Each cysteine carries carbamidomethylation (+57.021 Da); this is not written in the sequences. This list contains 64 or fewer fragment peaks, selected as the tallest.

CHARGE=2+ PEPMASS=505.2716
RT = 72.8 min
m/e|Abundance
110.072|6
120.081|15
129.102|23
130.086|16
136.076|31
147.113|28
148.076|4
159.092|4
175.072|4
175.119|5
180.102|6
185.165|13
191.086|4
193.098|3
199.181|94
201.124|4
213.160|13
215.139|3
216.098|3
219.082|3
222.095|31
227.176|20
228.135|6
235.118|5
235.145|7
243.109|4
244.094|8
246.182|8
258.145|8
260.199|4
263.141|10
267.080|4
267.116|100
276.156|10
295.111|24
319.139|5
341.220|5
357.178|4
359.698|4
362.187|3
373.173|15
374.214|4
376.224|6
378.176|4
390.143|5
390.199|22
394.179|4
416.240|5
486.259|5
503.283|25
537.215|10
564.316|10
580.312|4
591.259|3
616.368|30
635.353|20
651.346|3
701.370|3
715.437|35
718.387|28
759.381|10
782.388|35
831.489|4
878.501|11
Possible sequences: {"MYVLLNEK": "near certain"}
Chemical formula: C46H76N10O13S | Calculated mass: 1008.5314 Da | Intensity explained: 67% | Source protein: Uncharacterized protein (A0A8R1WJ16) | Observed mass: 1008.529 Da | Order not fixed by the main ion series: none
Marked peaks:
129.102	y1-H2O
130.086	y1-NH3
136.076	Imm-Y
147.113	y1
185.165	int(VL-CO)
199.181	int(LL-CO)
213.160	int(VL)
216.098	int(NE-CO)
227.176	int(LL)
228.135	int(LN)
235.145	int(YV-CO)
244.094	int(NE)
258.145	y2-H2O
263.141	int(YV)
267.116	a2
276.156	y2
295.111	b2
341.220	int(LLN)
357.178	int(LNE)
373.173	y3-NH3
376.224	int(YVL)
390.199	y3
394.179	b3
486.259	y4-NH3
503.283	y4
616.368	y5
715.437	y6
878.501	y7

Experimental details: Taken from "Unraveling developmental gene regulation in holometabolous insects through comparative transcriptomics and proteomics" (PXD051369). The biological material was derived from Bombyx mori. Recorded for this sample: material: whole animal; time: egg, freshly laid (white); stage: egg. The proteins had been digested by trypsin. Acquisition: HCD on Orbitrap Exploris 480.